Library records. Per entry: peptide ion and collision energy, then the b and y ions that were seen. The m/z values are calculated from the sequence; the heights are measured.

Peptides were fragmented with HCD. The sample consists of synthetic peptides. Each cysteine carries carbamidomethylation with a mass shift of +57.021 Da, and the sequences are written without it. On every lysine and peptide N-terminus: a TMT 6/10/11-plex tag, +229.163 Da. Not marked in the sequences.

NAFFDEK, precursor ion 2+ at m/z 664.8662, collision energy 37
<peaks>
344.213,"43.0" (b1+);
376.276,"100.0" (y1+);
415.250,"32.0" (b2+);
505.318,"40.0" (y2+);
562.319,"17.0" (b3+);
620.345,"9.0" (y3+);
709.387,"5.0" (b4+);
767.414,"9.0" (y4+);
824.414,"17.0" (b5+);
914.482,"7.0" (y5+);
985.519,"5.0" (y6+)
</peaks>

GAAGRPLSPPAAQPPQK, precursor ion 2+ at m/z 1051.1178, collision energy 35
<peaks>
358.229,"2.0" (b2+);
376.276,"16.0" (y1+);
429.266,"3.0" (b3+);
504.334,"4.0" (y2+);
581.843,"1.0" (y9++);
601.387,"18.0" (y3+);
602.854,"2.0" (b11++);
625.359,"7.0" (y10++);
638.372,"4.0" (b12++);
642.388,"12.0" (b5+);
698.440,"100.0" (y4+);
702.401,"22.0" (b13++);
750.928,"5.0" (b14++);
808.478,"3.0" (y13++);
826.498,"3.0" (y5+);
836.988,"1.0" (y14++);
852.525,"2.0" (b7+);
863.484,"3.0" (b16++);
872.507,"2.0" (y15++);
897.536,"3.0" (y6+);
939.557,"9.0" (b8+);
968.573,"2.0" (y7+);
1036.610,"3.0" (b9+);
1065.625,"2.0" (y8+);
1162.678,"13.0" (y9+);
1204.700,"3.0" (b11+);
1249.710,"3.0" (y10+);
1275.737,"9.0" (b12+);
1403.796,"34.0" (b13+);
1459.847,"3.0" (y12+);
1725.960,"2.0" (b16+)
</peaks>

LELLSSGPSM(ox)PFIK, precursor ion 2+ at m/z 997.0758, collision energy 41
<peaks>
343.254,"31.0" (b1+);
376.276,"52.0" (y1+);
472.297,"100.0" (b2+);
489.360,"23.0" (y2+);
585.381,"68.0" (b3+);
636.428,"5.0" (y3+);
698.465,"44.0" (b4+);
733.481,"51.0" (y4+);
785.497,"24.0" (b5+);
872.529,"11.0" (b6+);
929.551,"16.0" (b7+);
1026.603,"2.0" (b8+);
1113.635,"10.0" (b9+)
</peaks>

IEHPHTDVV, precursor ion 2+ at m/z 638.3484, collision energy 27
<peaks>
343.254,"2.0" (b1+);
422.237,"19.0" (b5++);
472.297,"8.0" (b2+);
472.761,"14.0" (b6++);
530.275,"80.0" (b7++);
570.288,"3.0" (y5+);
579.809,"100.0" (b8++);
609.356,"43.0" (b3+);
667.341,"22.0" (y6+);
706.409,"2.0" (b4+);
804.400,"1.0" (y7+);
843.467,"5.0" (b5+)
</peaks>

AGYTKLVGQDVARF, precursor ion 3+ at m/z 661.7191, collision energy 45
<peaks>
120.081,"21.0" (imm. F);
166.086,"9.0" (y1+);
301.207,"48.0" (b1+);
322.187,"14.0" (y2+);
358.229,"38.0" (b2+);
393.224,"16.0" (y3+);
490.302,"70.0" (b5++);
492.293,"100.0" (y4+);
521.292,"32.0" (b3+);
546.845,"47.0" (b6++);
596.379,"24.0" (b7++);
607.320,"6.0" (y5+);
622.340,"19.0" (b4+);
624.889,"9.0" (b8++);
681.409,"4.0" (y10++);
688.919,"5.0" (b9++);
735.378,"3.0" (y6+);
746.432,"33.0" (b10++);
792.400,"18.0" (y7+);
831.485,"4.0" (b12++);
841.975,"8.0" (y13++);
891.468,"10.0" (y8+);
1004.552,"9.0" (y9+)
</peaks>

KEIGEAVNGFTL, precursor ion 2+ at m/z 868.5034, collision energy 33
<peaks>
132.102,"1.0" (y1+);
233.150,"16.0" (y2+);
380.218,"2.0" (y3+);
543.832,"44.0" (b6++);
551.282,"1.0" (y5+);
587.428,"4.0" (b1+);
593.366,"40.0" (b7++);
650.387,"51.0" (b8++);
678.898,"100.0" (b9++);
716.471,"6.0" (b2+);
752.432,"47.0" (b10++);
802.956,"27.0" (b11++);
829.555,"5.0" (b3+);
886.576,"2.0" (b4+);
1015.619,"7.0" (b5+);
1086.656,"10.0" (b6+);
1185.724,"10.0" (b7+);
1299.767,"5.0" (b8+);
1356.789,"4.0" (b9+);
1503.857,"2.0" (b10+)
</peaks>

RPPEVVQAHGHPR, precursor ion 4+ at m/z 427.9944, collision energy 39
<peaks>
175.119,"100.0" (y1+);
193.639,"2.0" (b1++);
205.119,"3.0" (y3++);
233.630,"3.0" (y4++);
272.172,"62.0" (y2+);
302.159,"16.0" (y5++);
334.186,"2.0" (y9+++);
337.678,"2.0" (y6++);
355.213,"76.0" (b4++);
386.271,"13.0" (b1+);
404.748,"49.0" (b5++);
409.231,"16.0" (y3+);
451.241,"3.0" (y8++);
454.282,"43.0" (b6++);
466.252,"86.0" (y4+);
518.311,"80.0" (b7++);
553.830,"16.0" (b8++);
603.311,"24.0" (y5+);
622.359,"3.0" (b9++);
650.870,"3.0" (b10++);
674.348,"13.0" (y6+);
709.419,"14.0" (b4+);
802.407,"7.0" (y7+);
808.488,"17.0" (b5+);
901.475,"3.0" (y8+);
907.556,"17.0" (b6+);
1035.615,"6.0" (b7+)
</peaks>